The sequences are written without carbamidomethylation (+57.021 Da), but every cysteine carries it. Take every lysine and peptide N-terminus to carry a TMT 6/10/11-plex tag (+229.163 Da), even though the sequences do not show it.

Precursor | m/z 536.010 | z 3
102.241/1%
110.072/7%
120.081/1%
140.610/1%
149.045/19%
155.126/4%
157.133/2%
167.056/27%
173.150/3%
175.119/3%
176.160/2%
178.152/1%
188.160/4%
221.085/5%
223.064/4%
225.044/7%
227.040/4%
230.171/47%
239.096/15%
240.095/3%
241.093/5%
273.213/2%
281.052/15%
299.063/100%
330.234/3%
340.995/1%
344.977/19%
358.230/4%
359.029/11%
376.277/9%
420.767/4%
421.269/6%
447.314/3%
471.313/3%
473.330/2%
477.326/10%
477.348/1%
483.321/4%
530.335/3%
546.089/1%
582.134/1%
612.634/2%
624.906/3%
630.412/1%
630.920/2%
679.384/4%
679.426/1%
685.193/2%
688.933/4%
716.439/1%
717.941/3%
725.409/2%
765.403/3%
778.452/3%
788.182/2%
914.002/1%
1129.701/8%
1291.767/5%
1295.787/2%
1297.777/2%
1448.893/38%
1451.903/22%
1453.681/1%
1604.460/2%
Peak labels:
mz,ion
376.277,y1
477.326,y2
679.384,y4
778.452,y5
624.906,y7^2
358.230,b1
471.313,b2
1129.701,b6
330.234,a1
530.335,parent-17^3
230.171,tag ion
Proposed peptides:
* QLKVSDTK, probability 90%
Elemental formula: C63[13C]12H131N14[15N]3O20
Intensity explained: 20%
Taxon: Homo sapiens

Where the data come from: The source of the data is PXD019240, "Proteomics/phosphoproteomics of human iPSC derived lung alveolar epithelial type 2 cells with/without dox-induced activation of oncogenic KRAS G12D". Taxonomy: Homo sapiens. Sample details: strain: iPSC line with NKX2-1 GFP and SFTPC tdTomato reporters; material: iPSC-derived alveolar epithelial type 2 cells; genotype: doxycycline-inducible KRAS G12D in AAVS1; extract: whole proteome; tmt mix: doxycycline vs vehicle. The protease used was trypsin. The mass spectrometer used for acquisition was Q Exactive HF-X. The peak lists were processed by MaxQuant, which moves fragments of known charge to their 1+ m/z.